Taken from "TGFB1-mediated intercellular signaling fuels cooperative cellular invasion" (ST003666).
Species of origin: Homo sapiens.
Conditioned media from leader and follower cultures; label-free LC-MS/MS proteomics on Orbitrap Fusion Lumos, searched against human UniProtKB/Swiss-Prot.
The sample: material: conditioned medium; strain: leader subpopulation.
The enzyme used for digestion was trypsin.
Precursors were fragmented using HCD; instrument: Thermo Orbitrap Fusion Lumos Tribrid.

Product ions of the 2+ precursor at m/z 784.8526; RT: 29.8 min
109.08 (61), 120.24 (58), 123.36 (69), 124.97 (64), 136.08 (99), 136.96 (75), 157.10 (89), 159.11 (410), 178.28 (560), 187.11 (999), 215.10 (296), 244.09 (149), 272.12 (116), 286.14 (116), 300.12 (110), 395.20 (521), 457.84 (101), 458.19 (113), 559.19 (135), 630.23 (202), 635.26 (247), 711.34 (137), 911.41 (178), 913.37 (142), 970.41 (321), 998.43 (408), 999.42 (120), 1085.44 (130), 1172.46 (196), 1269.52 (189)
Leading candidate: DVAGDISGNMVDGYR
Confidence: strong, 90%
Also possible: -
Elemental formula: C64H101N19O25S | Monoisotopic mass: 1567.6937 Da | Precursor mass error: -1.9 ppm | Explained intensity: 45% | Bonds covered: 6 of 14 | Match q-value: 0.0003 | From protein: Discoidin, CUB and LCCL domain-containing protein 1 (DCBLD1, Q8N8Z6) | Residues: 180-194 | Organism: Homo sapiens | Precursor neutral mass: 1567.691 Da
Peak identities: 136.08 (immonium Y), 187.11 (a2), 215.10 (b2), 244.09 (int AGD), 286.14 (b3), 395.20 (y3), 458.19 (b5), 911.41 (y8), 998.43 (y9)